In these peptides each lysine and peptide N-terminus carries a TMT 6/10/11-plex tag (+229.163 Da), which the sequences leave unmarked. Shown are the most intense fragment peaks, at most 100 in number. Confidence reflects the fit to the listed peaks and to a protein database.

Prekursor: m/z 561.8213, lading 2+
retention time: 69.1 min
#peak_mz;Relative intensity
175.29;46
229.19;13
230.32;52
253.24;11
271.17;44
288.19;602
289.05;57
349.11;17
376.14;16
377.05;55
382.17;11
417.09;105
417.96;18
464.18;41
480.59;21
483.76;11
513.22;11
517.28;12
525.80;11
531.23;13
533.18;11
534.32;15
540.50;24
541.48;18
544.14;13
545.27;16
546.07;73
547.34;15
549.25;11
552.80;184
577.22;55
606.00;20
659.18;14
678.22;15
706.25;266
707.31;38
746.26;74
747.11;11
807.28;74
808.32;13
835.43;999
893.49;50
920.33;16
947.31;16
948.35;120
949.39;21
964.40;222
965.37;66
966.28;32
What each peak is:
m/z 271.17: y(2)-NH3
m/z 288.19: y(2)
m/z 377.05: b(1)
m/z 417.09: y(3)
m/z 417.96: y(3) 13C
m/z 464.18: b(2)
m/z 546.07: y(4)
m/z 552.80: prec-H2O^2+
m/z 577.22: b(3)
m/z 706.25: b(4)
m/z 707.31: b(4) 13C
m/z 746.26: y(6)
m/z 747.11: y(6) 13C
m/z 807.28: a(5)
m/z 835.43: b(5)
m/z 948.35: b(6)
m/z 949.39: b(6) 13C
Hits: {"FSLEELR": 0.99}
PTMs: only the fixed ones
Chemical formula: C48[13C]4H84N11[15N]O15
Explained intensity: 76%
Protein match: Large ribosomal subunit protein eL13 (RPL13, P26373)
Termini: one end was not made by the enzyme
Stretches of unproven order: none

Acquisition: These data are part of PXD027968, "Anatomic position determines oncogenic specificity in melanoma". The sample originates from Homo sapiens. Recorded for this sample: strain: WM3918; material: melanoma cells; genotype: CRKL overexpression; extract: anti-V5 immunoprecipitation; multiplexed groups: V5-tagged CRKL bait (6 replicates) and untagged CRKL control (5 replicates). Proteins were subjected to digestion with trypsin. Instrument: Orbitrap Fusion Lumos, CID. Fragments were measured at unit resolution, so match them within 0.5 m/z.